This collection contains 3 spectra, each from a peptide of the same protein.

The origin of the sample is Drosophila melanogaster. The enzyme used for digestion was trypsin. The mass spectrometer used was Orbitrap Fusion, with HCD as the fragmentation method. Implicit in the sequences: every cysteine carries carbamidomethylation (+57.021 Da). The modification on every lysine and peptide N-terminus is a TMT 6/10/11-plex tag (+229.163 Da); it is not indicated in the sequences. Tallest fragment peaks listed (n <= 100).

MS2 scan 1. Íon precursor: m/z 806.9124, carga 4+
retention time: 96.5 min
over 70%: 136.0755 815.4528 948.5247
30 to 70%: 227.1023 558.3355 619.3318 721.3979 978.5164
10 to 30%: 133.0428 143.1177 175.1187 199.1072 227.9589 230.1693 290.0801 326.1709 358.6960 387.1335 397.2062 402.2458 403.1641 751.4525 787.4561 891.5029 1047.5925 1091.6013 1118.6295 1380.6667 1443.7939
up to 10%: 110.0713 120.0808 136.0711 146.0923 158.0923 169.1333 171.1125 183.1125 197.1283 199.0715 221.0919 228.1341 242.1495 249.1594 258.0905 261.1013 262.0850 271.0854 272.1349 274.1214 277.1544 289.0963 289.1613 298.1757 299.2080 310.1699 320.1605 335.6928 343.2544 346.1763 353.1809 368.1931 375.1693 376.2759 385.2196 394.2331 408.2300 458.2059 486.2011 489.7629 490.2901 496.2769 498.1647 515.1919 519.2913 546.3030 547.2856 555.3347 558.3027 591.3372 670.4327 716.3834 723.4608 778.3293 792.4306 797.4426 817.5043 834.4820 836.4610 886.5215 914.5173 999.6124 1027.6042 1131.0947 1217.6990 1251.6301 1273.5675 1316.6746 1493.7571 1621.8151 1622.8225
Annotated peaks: 175.1187 y1+; 289.1613 y2+; 402.2458 y3+; 558.3355 y5+; 721.3979 y6+; 834.4820 y7+; 891.5029 y8+; 948.5247 y9+; 1047.5925 y10+; 1118.6295 y11+; 1217.6990 y12+; 1443.7939 y14+; 343.2544 b1+; 490.2901 b2+; 619.3318 b3+; 716.3834 b4+; 815.4528 b5+; 978.5164 b6+; 1091.6013 b7+; 1251.6301 b8+; 1380.6667 b9+; 1493.7571 b10+; 1621.8151 b11+; 158.0923 y1-NH3+; 272.1349 y2-NH3+; 385.2196 y3-NH3+; 555.3347 b3-CH4SO+; 751.4525 b5-CH4SO+; 797.4426 b5-H2O+; 914.5173 b6-CH4SO+; 1027.6042 b7-CH4SO+; 1316.6746 b9-CH4SO+; 591.3372 a3+; 787.4561 a5+; 143.1177 internal VA-CO; 169.1333 internal PV-CO; 171.1125 internal VA; 197.1283 internal PV; 199.1072 internal EP-CO; 221.0919 internal YG; 227.1023 internal EP; 228.1341 internal LN; 242.1495 internal IQ; 249.1594 internal YL-CO; 258.0905 internal CP; 261.1013 internal QC-CO; 262.0850 internal CE-CO; 274.1214 internal LC; 277.1544 internal YL; 289.0963 internal QC; 290.0801 internal CE; 320.1605 internal YGV; 326.1709 internal EPV; 387.1335 internal CPE; 397.2062 internal PEVA; 403.1641 internal LCE; 486.2011 internal CPEV; 496.2769 internal PEVAV; 515.1919 internal QCPE; 133.0428 immonium C(cam); 136.0755 immonium Y; 230.1693 cleaved tag; 1622.8225 b11+ 13C
Peptide matches:
1) LM(ox)EPVYLCEIQCPEVAVGGIYGVLNR | very strong

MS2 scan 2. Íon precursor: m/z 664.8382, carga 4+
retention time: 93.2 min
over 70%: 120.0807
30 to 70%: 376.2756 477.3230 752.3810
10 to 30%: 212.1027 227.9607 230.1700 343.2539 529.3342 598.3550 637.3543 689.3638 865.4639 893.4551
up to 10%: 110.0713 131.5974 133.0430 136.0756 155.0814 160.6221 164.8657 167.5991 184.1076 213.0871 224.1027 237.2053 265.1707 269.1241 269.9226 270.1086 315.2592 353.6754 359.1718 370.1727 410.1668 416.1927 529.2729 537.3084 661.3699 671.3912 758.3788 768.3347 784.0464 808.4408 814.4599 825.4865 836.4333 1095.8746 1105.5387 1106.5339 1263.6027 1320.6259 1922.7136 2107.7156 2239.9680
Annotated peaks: 376.2756 y1+; 477.3230 y2+; 637.3543 y3+; 752.3810 y4+; 865.4639 y5+; 343.2539 b1+; 529.3342 b2+; 689.3638 b3+; 836.4333 b4+; 893.4551 b5+; 1105.5387 b7+; 1263.6027 b9+; 1320.6259 b10+; 315.2592 a1+; 661.3699 a3+; 808.4408 a4+; 155.0814 internal GP; 184.1076 internal PN-CO; 212.1027 internal PN; 213.0871 internal PD; 269.1241 internal GPN; 270.1086 internal GPD; 359.1718 internal PNF; 370.1727 internal TGPN; 416.1927 internal GPNF; 120.0807 immonium F; 133.0430 immonium C(cam); 230.1700 cleaved tag
Peptide matches:
1) IWCFGPDGTGPNFILDCTK | very strong

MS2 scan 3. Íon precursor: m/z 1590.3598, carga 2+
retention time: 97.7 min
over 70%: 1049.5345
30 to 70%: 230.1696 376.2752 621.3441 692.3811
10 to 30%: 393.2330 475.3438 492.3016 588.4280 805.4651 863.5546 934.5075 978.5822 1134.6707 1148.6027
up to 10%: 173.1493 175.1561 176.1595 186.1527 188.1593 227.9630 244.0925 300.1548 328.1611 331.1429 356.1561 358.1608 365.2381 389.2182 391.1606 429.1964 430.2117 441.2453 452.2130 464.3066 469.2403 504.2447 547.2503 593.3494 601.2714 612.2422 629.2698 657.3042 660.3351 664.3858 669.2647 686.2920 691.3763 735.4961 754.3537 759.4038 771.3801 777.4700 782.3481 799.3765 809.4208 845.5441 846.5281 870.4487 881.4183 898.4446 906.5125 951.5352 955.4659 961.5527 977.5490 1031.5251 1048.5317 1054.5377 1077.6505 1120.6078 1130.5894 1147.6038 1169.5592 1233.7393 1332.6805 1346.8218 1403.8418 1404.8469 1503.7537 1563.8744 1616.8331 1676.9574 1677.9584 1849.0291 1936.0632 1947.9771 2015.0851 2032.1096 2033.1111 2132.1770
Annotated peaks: 376.2752 y1+; 475.3438 y2+; 588.4280 y3+; 735.4961 y4+; 863.5546 y5+; 978.5822 y6+; 1077.6505 y7+; 1134.6707 y8+; 1233.7393 y9+; 1346.8218 y10+; 1403.8418 y11+; 1563.8744 y12+; 1676.9574 y13+; 2032.1096 y17+; 393.2330 b1+; 492.3016 b2+; 621.3441 b3+; 692.3811 b4+; 805.4651 b5+; 934.5075 b6+; 1049.5345 b7+; 1148.6027 b8+; 1332.6805 b10+; 1503.7537 b12+; 1616.8331 b13+; 846.5281 y5-NH3+; 961.5527 y6-NH3+; 2015.0851 y17-NH3+; 1031.5251 b7-H2O+; 1130.5894 b8-H2O+; 365.2381 a1+; 464.3066 a2+; 593.3494 a3+; 664.3858 a4+; 777.4700 a5+; 906.5125 a6+; 1120.6078 a8+; 244.0925 internal DQ; 300.1548 internal VEA; 331.1429 internal ICG; 356.1561 internal PSGN; 358.1608 internal IED; 389.2182 internal QFL; 391.1606 internal DQF; 429.1964 internal AIED; 430.2117 internal CGLV; 469.2403 internal PSGNI; 504.2447 internal DQFL; 629.2698 internal PSGNIC; 230.1696 cleaved tag; 1404.8469 y11+ 13C; 1677.9584 y13+ 13C; 2033.1111 y17+ 13C
Peptide matches:
1) YVEAIEDVPSGNICGLVGVDQFLVK | very strong

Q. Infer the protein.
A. Eukaryotic translation elongation factor 2 (eEF2, P13060).

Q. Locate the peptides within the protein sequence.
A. YVEAIEDVPSGNICGLVGVDQFLVK (443-467), IWCFGPDGTGPNFILDCTK (635-653), LMEPVYLCEIQCPEVAVGGIYGVLNR (726-751).

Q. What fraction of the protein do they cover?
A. 70 of 844 residues, which is 8%.